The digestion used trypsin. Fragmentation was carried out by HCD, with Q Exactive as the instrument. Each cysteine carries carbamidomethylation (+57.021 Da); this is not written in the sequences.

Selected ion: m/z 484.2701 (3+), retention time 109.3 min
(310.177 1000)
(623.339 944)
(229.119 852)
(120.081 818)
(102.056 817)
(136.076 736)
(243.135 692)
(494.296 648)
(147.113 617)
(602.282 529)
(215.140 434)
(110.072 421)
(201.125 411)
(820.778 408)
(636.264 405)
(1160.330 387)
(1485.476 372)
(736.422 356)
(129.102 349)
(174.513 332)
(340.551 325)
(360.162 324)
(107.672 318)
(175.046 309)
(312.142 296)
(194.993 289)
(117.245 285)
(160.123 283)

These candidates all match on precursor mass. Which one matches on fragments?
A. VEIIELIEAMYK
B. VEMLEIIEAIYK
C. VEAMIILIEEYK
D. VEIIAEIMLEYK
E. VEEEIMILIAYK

B, peptide VEMLEIIEAIYK.

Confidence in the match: near certain
What each peak is:
102.06: imm E
129.10: y1-18
136.08: imm Y
147.11: y1
201.13: a2
215.14: int. LE-28
229.12: b2
243.14: int. LE
310.18: y2
360.16: b3
494.30: y4
602.28: b5
623.34: y5
736.42: y6